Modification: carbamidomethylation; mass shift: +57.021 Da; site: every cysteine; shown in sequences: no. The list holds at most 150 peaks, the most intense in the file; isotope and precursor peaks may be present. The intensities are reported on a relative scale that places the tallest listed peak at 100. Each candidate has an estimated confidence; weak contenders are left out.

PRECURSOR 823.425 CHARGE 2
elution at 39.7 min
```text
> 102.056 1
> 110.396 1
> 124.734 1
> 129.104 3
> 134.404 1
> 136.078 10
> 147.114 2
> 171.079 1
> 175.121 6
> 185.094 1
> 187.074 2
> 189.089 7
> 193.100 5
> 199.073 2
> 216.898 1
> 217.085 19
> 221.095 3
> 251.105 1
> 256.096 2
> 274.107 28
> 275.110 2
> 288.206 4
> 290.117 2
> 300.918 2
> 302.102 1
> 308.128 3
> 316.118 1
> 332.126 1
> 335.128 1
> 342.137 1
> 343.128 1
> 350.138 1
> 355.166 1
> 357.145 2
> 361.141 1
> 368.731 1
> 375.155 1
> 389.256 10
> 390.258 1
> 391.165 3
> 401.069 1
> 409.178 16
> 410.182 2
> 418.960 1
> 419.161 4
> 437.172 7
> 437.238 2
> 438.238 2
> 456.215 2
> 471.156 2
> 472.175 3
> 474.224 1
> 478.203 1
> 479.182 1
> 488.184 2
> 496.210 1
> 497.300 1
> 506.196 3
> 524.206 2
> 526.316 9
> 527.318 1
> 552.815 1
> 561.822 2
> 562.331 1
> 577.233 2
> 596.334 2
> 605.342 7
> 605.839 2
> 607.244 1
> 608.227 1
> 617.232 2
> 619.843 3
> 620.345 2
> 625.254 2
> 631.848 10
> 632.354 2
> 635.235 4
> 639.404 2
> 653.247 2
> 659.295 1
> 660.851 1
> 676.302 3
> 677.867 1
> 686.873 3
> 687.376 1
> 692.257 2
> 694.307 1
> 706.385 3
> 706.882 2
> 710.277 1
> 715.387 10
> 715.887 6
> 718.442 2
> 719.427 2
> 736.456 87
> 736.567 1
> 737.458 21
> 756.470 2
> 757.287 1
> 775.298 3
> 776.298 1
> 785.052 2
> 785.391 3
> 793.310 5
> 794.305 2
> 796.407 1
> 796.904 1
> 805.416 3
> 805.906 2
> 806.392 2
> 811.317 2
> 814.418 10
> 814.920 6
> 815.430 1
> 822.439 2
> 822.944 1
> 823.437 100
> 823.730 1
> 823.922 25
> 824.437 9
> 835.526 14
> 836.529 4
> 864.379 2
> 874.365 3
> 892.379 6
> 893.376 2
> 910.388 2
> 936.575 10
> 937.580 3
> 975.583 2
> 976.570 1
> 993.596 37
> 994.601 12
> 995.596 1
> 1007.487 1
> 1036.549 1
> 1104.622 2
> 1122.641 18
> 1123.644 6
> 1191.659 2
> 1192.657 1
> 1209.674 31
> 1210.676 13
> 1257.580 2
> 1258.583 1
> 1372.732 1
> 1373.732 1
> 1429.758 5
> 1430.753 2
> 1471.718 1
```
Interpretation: SEGYSEGTVPLHTLR
Probability correct: 99%
Modifications: none
Molecular formula: C71H112N20O25
Theoretical neutral mass: 1644.8107 Da
Explained intensity: 68%
Bonds covered: 13 of 14
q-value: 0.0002
From protein: Small ribosomal subunit protein uS3 (rpsC, A0AAW9JXW7)
Protein positions: 164-178
Measured neutral mass: 1644.835 Da
What each peak is:
175.121: y1 +R
288.206: y2 +L
389.256: y3 +T
526.316: y4 +H
639.404: y5 +L
736.456: y6 +P
835.526: y7 +V
936.575: y8 +T
993.596: y9 +G
497.300: y9²⁺
1122.641: y10 +E
561.822: y10²⁺
1209.674: y11 +S
605.342: y11²⁺
1372.732: y12 +Y
686.873: y12²⁺
1429.758: y13 +G
715.387: y13²⁺
217.085: b2 +SE
274.107: b3 +G
437.172: b4 +Y
524.206: b5 +S
653.247: b6 +E
710.277: b7 +G
811.317: b8 +T
910.388: b9 +V
1257.580: b12 +PLH
1471.718: b14 +TL
718.442: y6-H2O
719.427: y6-NH3
975.583: y9-H2O
976.570: y9-NH3
1104.622: y10-H2O
552.815: y10-H2O²⁺
1191.659: y11-H2O
596.334: y11-H2O²⁺
677.867: y12-H2O²⁺
706.385: y13-H2O²⁺
199.073: b2-H2O
256.096: b3-H2O
419.161: b4-H2O
506.196: b5-H2O
635.235: b6-H2O
692.257: b7-H2O
793.310: b8-H2O
892.379: b9-H2O
189.089: a2
409.178: a4
496.210: a5
625.254: a6
814.418: parent-H2O²⁺
187.074: int EG
193.100: int GY-CO
221.095: int GY
251.105: int YS
290.117: int GYS-H2O
308.128: int GYS
332.126: int EGY-H2O
350.138: int EGY
375.155: int SEGT
102.056: imm E
136.078: imm Y
275.110: b3+i
390.258: y3+i
410.182: a4+i
527.318: y4+i
605.839: y11²⁺+i
687.376: y12²⁺+i
706.882: y13-H2O²⁺+i
715.887: y13²⁺+i
737.458: y6+i
814.920: parent-H2O²⁺+i
836.529: y7+i
893.376: b9-H2O+i
937.580: y8+i
994.601: y9+i
1123.644: y10+i
1192.657: y11-H2O+i
1210.676: y11+i
1258.583: b12+i
1373.732: y12+i
1430.753: y13+i

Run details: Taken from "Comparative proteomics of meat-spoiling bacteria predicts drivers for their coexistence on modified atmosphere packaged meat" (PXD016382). Conditions of this sample: material: bacterial cells; medium: meat simulation medium; time: exponential growth phase. Protease: trypsin. Spectra from Q Exactive HF-X, fragmentation method HCD.